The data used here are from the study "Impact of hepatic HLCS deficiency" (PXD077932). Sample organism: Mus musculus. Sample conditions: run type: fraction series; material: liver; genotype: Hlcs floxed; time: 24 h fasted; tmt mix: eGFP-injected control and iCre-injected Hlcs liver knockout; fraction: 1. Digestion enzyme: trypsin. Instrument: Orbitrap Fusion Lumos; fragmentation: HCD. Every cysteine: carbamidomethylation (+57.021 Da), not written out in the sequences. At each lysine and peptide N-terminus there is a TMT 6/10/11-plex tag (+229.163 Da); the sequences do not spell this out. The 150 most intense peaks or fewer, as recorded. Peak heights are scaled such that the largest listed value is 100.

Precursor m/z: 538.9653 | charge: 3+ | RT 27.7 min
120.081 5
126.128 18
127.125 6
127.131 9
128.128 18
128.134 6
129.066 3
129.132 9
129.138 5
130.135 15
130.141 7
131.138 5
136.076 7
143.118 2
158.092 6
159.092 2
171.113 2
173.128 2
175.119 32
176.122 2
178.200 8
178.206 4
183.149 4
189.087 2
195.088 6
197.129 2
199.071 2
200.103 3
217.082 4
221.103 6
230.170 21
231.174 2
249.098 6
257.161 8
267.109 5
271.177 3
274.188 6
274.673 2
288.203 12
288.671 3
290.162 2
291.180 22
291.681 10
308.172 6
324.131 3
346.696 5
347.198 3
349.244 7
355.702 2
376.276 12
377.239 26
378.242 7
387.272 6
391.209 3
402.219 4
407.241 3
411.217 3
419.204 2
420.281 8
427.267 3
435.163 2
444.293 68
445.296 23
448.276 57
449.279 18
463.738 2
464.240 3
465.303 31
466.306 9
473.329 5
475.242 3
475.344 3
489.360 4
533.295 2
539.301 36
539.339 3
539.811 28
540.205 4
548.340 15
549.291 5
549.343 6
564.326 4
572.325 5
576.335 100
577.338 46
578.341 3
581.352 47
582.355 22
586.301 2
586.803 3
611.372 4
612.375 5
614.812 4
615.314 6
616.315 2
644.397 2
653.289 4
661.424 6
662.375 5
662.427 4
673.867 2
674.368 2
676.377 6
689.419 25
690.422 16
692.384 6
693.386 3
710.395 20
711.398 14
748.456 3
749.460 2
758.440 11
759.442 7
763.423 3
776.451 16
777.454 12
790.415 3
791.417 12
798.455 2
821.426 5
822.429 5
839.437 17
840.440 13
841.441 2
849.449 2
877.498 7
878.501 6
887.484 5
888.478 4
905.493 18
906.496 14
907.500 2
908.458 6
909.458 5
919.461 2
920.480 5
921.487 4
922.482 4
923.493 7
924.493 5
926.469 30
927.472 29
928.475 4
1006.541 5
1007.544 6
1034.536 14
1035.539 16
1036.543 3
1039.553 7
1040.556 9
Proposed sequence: FAQLSEEHGIVR
Est. probability: 99%
Modifications: only the fixed ones; Molecular formula: C69[13C]4H116N19[15N]O21; Precursor mass error: +0.8 ppm; Bonds covered: 11 of 11; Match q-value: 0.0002; Protein match: Major urinary protein 20 (Mup20, Q5FW60); Organism: Mus musculus; Observed mass: 1613.874 Da
Annotation: 576.335 (b3), 444.293 (y4), 448.276 (b2), 581.352 (y5), 577.338 (b3 isotope), 175.119 (y1), 926.469 (y8), 927.472 (y8 isotope), 377.239 (b1), 689.419 (b4), 445.296 (y4 isotope), 582.355 (y5 isotope), 291.180 (y5++), 230.170 (intact tag), 710.395 (y6), 449.279 (b2 isotope), 905.493 (b6), 128.128 (tag reporter), 126.128 (tag reporter), 839.437 (y7), 690.422 (b4 isotope), 776.451 (b5), 1035.539 (b7 isotope), 130.135 (tag reporter), 548.340 (a3), 1034.536 (b7), 711.398 (y6 isotope), 906.496 (b6 isotope), 840.440 (y7 isotope), 777.454 (b5 isotope), 758.440 (b5-H2O), 291.681 (y5++ isotope), 129.132 (tag reporter), 127.131 (tag reporter), 1040.556 (y9 isotope), 420.281 (a2), 257.161 (y2-NH3), 130.141 (tag reporter), 877.498 (a6), 378.242 (b1 isotope), 1039.553 (y9), 349.244 (a1), 759.442 (b5-H2O isotope), 387.272 (y3), 661.424 (a4), 128.134 (tag reporter), 195.088 (internal HG), 274.188 (y2), 692.384 (y6-H2O), 158.092 (y1-NH3), 878.501 (a6 isotope), 908.458 (y8-H2O), 249.098 (internal EH-H2O), 308.172 (internal HGI), 127.125 (tag reporter), 549.343 (a3 isotope), 887.484 (b6-H2O), 821.426 (y7-H2O), 129.138 (tag reporter), 909.458 (y8-H2O isotope), 1006.541 (a7), 346.696 (y6-H2O++), 131.138 (tag reporter), 120.081 (imm(F)), 267.109 (internal EH), 822.429 (y7-H2O isotope), 217.082 (internal SE), 928.475 (y8 2nd isotope), 662.427 (a4 isotope), 564.326 (y5-NH3), 614.812 (b9++), 324.131 (internal EHG), 427.267 (y4-NH3), 693.386 (y6-H2O isotope), 586.803 (b8++ isotope), 200.103 (internal AQ), 407.241 (internal HGIV), 578.341 (b3 2nd isotope), 748.456 (a5), 411.217 (y7-H2O++), 464.240 (y8++ isotope), 347.198 (y6-H2O++ isotope), 1036.543 (b7 2nd isotope), 586.301 (b8++), 355.702 (y6++), 841.441 (y7 2nd isotope), 199.071 (internal SE-H2O), 907.500 (b6 2nd isotope), 463.738 (y8++), 176.122 (y1 isotope), 189.087 (internal SE-CO), 231.174 (intact tag isotope), 749.460 (a5 isotope), 171.113 (internal GI), 143.118 (internal GI-CO), 533.295 (prec-NH3+++)